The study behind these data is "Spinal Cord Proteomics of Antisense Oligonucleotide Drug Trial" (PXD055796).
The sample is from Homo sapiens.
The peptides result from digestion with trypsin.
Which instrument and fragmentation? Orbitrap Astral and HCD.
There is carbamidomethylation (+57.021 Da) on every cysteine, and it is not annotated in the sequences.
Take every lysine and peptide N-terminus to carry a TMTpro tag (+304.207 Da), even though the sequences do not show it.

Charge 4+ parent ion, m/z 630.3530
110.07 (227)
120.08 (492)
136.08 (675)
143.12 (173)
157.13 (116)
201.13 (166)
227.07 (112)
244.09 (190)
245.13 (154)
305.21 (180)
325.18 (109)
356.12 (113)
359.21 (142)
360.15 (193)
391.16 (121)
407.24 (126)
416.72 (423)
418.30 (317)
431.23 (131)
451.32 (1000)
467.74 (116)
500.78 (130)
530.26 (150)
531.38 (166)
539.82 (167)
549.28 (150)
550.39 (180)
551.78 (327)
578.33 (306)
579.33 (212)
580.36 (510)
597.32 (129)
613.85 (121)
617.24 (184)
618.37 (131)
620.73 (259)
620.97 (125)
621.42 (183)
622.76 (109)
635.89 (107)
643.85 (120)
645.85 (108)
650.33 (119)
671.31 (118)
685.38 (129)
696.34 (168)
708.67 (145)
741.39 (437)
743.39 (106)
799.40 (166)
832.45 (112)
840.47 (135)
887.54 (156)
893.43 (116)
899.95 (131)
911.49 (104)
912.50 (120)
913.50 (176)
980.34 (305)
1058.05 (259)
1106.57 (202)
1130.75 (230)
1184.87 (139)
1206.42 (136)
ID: DETVTIETVFPFDVAVK
Reliability: high
PTMs: only the fixed ones
Bond coverage: 6 of 16
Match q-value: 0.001
From protein: Trafficking protein particle complex subunit 11 (TRAPPC11, Q7Z392)
Fragment annotation: y1 451.32 | imm F 120.08 | y3 621.42 | tag ion 305.21 | y2 550.39 | b2 549.28 | y8 2+ 613.85 | b3 650.33